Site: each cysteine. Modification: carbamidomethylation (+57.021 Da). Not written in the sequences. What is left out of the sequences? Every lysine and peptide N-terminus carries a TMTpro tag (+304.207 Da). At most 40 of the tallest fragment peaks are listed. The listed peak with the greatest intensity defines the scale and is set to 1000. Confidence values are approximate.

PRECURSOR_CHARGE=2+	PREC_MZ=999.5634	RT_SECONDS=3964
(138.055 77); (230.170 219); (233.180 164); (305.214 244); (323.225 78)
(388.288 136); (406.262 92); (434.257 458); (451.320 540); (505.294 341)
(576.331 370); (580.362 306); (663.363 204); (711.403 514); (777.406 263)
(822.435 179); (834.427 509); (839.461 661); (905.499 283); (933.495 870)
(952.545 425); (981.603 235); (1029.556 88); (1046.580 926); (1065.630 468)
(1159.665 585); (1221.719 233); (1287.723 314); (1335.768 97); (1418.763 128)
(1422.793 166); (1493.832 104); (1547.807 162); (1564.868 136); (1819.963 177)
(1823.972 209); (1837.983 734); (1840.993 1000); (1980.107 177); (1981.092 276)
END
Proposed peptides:
1. EAASNGVLIQMEK, probability 0.99
Molecular formula: C74[13C]14H150N18[15N]4O27S | Calculated monoisotopic mass: 1997.1113 Da | Precursor mass error: +0.5 ppm | Bonds covered: 12 of 12 | Species: Rattus norvegicus | Order not fixed by the main ion series: none
Fragment assignments: 1046.580 (b8), 933.495 (b7), 839.461 (y4), 1159.665 (b9), 451.320 (y1), 711.403 (y3), 834.427 (b6), 1065.630 (y6), 434.257 (b1), 952.545 (y5), 576.331 (b3), 505.294 (b2), 1287.723 (b10), 580.362 (y2), 905.499 (a7), 777.406 (b5), 305.214 (cleaved tag), 1221.719 (y8), 663.363 (b4), 822.435 (y4-NH3), 1422.793 (y10), 1547.807 (b12), 1564.868 (y12), 1418.763 (b11), 1493.832 (y11), 1335.768 (y9), 406.262 (a1), 1029.556 (b8-NH3)

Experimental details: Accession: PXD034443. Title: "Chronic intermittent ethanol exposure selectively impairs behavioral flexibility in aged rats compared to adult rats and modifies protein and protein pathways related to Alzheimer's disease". The sample was taken from Rattus norvegicus. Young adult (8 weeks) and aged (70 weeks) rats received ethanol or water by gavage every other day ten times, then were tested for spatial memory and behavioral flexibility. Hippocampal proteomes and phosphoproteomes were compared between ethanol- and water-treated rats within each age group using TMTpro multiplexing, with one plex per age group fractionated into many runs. Sample conditions: material: hippocampus; time: aged (70 weeks old at start); tmt mix: ethanol gavage and water gavage rats; fraction: 1. The protease here was trypsin. Measured on Q Exactive HF.